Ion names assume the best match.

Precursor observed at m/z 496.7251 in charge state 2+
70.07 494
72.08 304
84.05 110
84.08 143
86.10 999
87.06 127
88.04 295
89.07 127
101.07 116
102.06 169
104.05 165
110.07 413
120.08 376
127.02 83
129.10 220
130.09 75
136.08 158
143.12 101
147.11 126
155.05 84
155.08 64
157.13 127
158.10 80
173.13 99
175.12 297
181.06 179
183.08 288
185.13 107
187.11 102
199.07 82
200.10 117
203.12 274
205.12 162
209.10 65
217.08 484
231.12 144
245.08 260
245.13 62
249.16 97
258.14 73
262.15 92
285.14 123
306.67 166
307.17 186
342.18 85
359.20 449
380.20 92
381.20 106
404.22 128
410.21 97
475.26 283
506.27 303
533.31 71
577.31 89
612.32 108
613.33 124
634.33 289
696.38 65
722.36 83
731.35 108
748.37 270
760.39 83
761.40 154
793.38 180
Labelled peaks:
| m/z | ion |
|---|---|
| 70.07 | Imm-P |
| 84.05 | Imm-E-H2O |
| 87.06 | Imm-N |
| 88.04 | a1 |
| 102.06 | Imm-E |
| 120.08 | Imm-F |
| 175.12 | y1 |
| 217.08 | a2 |
| 245.08 | b2 |
| 245.13 | y2-NH3 |
| 262.15 | y2 |
| 342.18 | y3-NH3 |
| 359.20 | y3 |
| 506.27 | y4 |
| 577.31 | y5 |
| 634.33 | y6 |
| 731.35 | y7-NH3 |
| 748.37 | y7 |
Best hit: DENGAFPSR [99%]
Modified residues: none
Share of listed intensity explained: 38%
Cleavages seen: 7 of 8
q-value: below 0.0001
Species: Paracoccus denitrificans
Residues the ladder does not order: D1-E2

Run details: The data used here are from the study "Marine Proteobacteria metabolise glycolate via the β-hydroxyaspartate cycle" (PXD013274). Taxon: Paracoccus denitrificans PD1222. Recorded for this sample: strain: PD1222; material: cells; time: mid-exponential phase; extract: SDS lysate, tryptic peptides (SP3). For digestion, trypsin was used. Instrument = Q Exactive.